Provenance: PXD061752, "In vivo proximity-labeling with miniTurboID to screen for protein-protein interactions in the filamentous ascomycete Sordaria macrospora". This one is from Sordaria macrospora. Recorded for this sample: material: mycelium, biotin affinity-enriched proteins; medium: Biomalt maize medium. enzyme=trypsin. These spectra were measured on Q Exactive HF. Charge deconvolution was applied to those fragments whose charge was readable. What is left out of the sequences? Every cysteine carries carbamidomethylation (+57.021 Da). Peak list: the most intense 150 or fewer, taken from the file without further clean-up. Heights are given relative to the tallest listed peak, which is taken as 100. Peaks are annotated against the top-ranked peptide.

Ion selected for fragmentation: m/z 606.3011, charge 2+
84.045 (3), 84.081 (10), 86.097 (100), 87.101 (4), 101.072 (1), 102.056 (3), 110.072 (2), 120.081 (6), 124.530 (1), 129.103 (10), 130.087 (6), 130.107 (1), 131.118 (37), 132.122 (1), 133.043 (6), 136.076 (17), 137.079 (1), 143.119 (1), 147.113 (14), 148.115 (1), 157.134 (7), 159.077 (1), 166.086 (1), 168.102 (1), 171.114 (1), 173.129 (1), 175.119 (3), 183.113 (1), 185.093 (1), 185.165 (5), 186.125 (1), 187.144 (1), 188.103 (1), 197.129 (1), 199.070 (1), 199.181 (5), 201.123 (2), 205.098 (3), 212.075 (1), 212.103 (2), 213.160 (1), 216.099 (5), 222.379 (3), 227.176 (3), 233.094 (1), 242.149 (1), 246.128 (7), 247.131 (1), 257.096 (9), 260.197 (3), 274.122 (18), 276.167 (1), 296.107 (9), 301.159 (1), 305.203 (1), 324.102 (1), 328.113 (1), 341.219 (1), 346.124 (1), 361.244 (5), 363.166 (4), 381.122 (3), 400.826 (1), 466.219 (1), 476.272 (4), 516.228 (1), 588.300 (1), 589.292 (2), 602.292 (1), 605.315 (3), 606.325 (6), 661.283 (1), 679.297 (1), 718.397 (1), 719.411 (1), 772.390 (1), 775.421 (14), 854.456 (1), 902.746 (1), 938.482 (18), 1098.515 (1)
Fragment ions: 84.045 [E-H2O immonium] | 84.081 [K-NH3 immonium] | 86.097 [L/I immonium] | 87.101 [L/I immonium isotope] | 102.056 [E immonium] | 129.103 [y1-H2O] | 130.087 [y1-NH3] | 130.107 [y1-H2O isotope] | 133.043 [C(cam) immonium] | 136.076 [Y immonium] | 137.079 [Y immonium isotope] | 143.119 [int. GI-CO] | 147.113 [y1] | 148.115 [y1 isotope] | 171.114 [int. GI] | 246.128 [a2] | 247.131 [a2 isotope] | 260.197 [y2] | 274.122 [b2] | 296.107 [int. CY-CO] | 324.102 [int. CY] | 328.113 [int. EDT-H2O] | 346.124 [int. EDT] | 361.244 [y3] | 381.122 [int. CYG] | 476.272 [y4] | 718.397 [y6] | 775.421 [y7] | 938.482 [y8] | 1098.515 [y9]
Assignment: ICYGIEDTLK, probability 0.99
PTMs: only the fixed ones; Formula: C53H86N12O18S; Monoisotopic mass: 1210.5904 Da; Share of listed intensity explained: 66%; Bond coverage: 8 of 9; Protein match: eRF1/Pelota-like N-terminal domain-containing protein (SMACR_08845, A0A8S8ZVL2); Position in protein: 301-310; Residues the ladder does not order: I5-E6